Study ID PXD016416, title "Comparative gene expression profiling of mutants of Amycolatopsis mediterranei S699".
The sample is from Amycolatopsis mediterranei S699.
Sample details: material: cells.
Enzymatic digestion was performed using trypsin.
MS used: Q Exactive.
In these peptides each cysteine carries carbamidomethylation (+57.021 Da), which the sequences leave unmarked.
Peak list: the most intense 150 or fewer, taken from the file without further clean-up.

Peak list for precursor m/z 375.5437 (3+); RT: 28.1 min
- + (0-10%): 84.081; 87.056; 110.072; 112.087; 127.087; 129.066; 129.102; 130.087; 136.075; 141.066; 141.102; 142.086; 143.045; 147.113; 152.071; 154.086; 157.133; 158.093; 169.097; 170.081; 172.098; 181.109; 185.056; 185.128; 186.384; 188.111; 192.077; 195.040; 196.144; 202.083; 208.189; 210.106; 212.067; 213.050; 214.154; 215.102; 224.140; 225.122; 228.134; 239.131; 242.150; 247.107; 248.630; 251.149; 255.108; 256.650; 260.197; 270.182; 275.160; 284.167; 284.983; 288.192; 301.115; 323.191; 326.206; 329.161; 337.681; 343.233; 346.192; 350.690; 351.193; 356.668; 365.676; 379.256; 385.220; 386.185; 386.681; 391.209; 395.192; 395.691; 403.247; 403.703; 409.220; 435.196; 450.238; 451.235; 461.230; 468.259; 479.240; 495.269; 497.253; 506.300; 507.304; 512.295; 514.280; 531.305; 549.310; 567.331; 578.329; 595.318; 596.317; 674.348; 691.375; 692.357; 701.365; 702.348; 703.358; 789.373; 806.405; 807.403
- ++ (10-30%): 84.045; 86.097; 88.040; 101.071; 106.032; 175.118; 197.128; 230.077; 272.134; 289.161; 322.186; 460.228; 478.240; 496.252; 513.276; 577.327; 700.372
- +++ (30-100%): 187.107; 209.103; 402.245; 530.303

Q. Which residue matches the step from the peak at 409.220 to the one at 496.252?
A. The step is 87.032; serine (S) has residue mass 87.032 and matches it.

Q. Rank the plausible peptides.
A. AHLSSVQLNR
Assignment confidence: 99%

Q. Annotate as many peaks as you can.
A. 402.245 (y3), 530.303 (y4), 209.103 (b2), 513.276 (y4-NH3), 84.045 (imm Q-NH3), 478.240 (b5-H2O), 175.118 (y1), 86.097 (imm L/I), 101.071 (imm Q), 322.186 (b3), 289.161 (y2), 496.252 (b5), 272.134 (y2-NH3), 531.305 (y4 isotope), 403.247 (y3 isotope), 514.280 (y4-NH3 isotope), 479.240 (b5-H2O isotope), 409.220 (b4), 158.093 (y1-NH3), 110.072 (imm H), 512.295 (y4-H2O), 391.209 (b4-H2O), 497.253 (b5 isotope), 323.191 (b3 isotope), 112.087 (imm R-NH3), 210.106 (b2 isotope), 181.109 (a2), 595.318 (b6), 248.630 (b5++), 468.259 (a5), 87.056 (imm N), 385.220 (y3-NH3)

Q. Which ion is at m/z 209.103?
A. m/z 209.103 represents b2, namely the first 2 residues (AH), charge 1+.